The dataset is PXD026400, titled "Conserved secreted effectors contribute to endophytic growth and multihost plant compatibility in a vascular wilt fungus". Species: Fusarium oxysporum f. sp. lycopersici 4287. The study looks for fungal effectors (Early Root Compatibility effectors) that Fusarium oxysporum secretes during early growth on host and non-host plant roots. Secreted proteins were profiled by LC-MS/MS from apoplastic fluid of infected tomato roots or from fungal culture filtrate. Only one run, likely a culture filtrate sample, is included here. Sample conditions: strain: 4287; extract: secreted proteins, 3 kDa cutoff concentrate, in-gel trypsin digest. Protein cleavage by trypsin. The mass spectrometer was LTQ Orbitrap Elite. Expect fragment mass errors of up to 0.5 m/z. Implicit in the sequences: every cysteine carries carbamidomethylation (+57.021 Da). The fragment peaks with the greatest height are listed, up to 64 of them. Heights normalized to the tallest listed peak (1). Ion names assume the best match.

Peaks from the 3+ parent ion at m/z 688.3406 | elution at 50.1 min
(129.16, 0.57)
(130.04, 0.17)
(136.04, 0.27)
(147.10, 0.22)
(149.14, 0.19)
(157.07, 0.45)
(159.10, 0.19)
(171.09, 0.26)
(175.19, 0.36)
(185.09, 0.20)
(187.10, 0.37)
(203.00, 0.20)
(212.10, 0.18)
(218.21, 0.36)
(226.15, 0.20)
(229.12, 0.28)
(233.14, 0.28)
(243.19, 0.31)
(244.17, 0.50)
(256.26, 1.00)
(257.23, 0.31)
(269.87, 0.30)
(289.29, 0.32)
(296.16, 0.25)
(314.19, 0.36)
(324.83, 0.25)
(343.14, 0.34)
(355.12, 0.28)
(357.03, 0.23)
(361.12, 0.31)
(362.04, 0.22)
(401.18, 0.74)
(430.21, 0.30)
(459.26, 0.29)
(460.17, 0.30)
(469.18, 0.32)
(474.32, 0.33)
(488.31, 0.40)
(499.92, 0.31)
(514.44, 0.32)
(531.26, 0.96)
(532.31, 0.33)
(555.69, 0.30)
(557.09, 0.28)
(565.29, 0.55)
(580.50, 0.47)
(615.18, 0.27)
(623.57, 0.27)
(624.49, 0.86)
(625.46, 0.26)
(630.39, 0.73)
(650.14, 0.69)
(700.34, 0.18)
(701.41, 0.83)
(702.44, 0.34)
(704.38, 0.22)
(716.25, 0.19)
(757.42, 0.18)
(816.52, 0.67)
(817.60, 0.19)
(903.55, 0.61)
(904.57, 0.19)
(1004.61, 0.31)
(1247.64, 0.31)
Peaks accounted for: [(129.16, "a2 or y1-H2O"), (147.10, "y1"), (157.07, "b2"), (218.21, "y2"), (256.26, "b3"), (289.29, "y3"), (531.26, "y5"), (532.31, "y5 isotope"), (624.49, "y13++ or b13++"), (630.39, "y6"), (701.41, "y7"), (702.44, "y7 isotope"), (816.52, "y8 or b8"), (903.55, "y9"), (1004.61, "y10"), (1247.64, "y13 or b13")]
Possible identities:
- GVVVNM(ox)SLGGETSDAVNQAAK | 99%
Calculated monoisotopic mass: 2062.0001 Da
Backbone bonds with an ion: 10 of 20
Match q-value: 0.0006
Protein: Cuticle-degrading protease (FOXG_12263, A0A0J9VNU2)
Observed mass: 2062.000 Da